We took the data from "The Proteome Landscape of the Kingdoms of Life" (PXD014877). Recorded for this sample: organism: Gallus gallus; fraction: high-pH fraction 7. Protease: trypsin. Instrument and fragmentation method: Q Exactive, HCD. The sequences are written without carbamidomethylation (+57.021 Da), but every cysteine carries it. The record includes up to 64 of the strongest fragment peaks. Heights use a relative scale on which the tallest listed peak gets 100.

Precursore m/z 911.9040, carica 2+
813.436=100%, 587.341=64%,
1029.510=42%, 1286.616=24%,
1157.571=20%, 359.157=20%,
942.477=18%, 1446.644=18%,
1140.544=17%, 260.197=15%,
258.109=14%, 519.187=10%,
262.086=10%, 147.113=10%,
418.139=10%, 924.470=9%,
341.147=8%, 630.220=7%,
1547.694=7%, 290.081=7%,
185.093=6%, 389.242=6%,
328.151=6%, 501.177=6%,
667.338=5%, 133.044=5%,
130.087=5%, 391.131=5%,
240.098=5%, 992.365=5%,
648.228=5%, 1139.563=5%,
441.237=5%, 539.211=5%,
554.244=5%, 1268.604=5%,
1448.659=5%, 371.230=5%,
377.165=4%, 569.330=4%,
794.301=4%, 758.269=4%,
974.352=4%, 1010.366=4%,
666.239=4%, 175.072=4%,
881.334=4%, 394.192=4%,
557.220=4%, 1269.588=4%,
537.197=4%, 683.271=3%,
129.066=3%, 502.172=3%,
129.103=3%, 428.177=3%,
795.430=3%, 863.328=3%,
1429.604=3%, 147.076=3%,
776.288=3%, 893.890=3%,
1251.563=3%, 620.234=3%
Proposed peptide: SSTTCEQSEPEPTELK
Confidence in the match: 99%
Error: -0.2 ppm | Intensity explained: 86% | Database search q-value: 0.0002 | Species: Gallus gallus | Order not fixed by the main ion series: P10-E11, P12-T13
Peak annotations:
- 147.11: y1
- 260.20: y2
- 389.24: y3
- 587.34: y5
- 813.44: y7
- 942.48: y8
- 1029.51: y9
- 1157.57: y10
- 1286.62: y11
- 1446.64: y12
- 1547.69: y13
- 175.07: b2
- 377.17: b4
- 537.20: b5
- 666.24: b6
- 794.30: b7
- 881.33: b8
- 1010.37: b9
- 129.10: y1-H2O
- 130.09: y1-NH3
- 371.23: y3-H2O
- 569.33: y5-H2O
- 795.43: y7-H2O
- 924.47: y8-H2O
- 1139.56: y10-H2O
- 1140.54: y10-NH3
- 1268.60: y11-H2O
- 1269.59: y11-NH3
- 1429.60: y12-NH3
- 258.11: b3-H2O
- 359.16: b4-H2O
- 519.19: b5-H2O
- 648.23: b6-H2O
- 776.29: b7-H2O
- 863.33: b8-H2O
- 992.37: b9-H2O
- 147.08: a2
- 262.09: TC internal
- 290.08: CE internal
- 328.15: EPT internal
- 391.13: TCE internal
- 418.14: CEQ internal
- 441.24: PTEL internal
- 554.24: PEPTE internal
- 133.04: immonium C(cam)